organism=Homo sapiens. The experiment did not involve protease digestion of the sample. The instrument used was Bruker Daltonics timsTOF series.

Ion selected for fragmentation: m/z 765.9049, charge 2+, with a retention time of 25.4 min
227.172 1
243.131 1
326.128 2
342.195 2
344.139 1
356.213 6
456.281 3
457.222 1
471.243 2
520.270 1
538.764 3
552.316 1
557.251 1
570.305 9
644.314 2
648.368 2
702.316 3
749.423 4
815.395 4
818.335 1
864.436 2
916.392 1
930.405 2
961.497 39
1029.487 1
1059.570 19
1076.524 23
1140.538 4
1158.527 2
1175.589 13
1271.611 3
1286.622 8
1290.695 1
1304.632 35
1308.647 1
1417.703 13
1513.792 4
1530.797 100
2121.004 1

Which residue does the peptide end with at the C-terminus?
Lysine, i.e. K.

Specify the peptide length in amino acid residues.
Number of residues: 13.

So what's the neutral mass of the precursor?
Mass (neutral) 1529.795 Da, computed as (m/z − 1.00728) × 2.

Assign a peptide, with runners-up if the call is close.
1) IIEVDPDTKEMLK | firm

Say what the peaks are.
1530.80 prec, 961.50 y8, 1304.63 y11, 1076.52 y9, 1175.59 y10, 1417.70 y12, 570.31 b5, 1286.62 y11-H2O, 356.21 b3, 749.42 y6, 1140.54 b10, 538.76 y9++, 1271.61 b11, 326.13 internal-EVD-H2O, 644.31 y11-NH3++, 864.44 y7, 342.20 internal-IEV, 648.37 y5, 227.17 b2, 520.27 y4, 457.22 internal-IEVD, 344.14 internal-EVD, 243.13 internal-IE

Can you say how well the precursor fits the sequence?
From the calculated m/z, 765.9078, an error of -3.8 ppm follows.

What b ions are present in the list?
b2, b3, b5, b10 and b11.

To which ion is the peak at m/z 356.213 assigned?
The peak at m/z 356.213 is b3: the first 3 residues (IIE), charge 1+.

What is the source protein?
Small ribosomal subunit protein eS17 (RPS17, P08708), residues 95 to 107.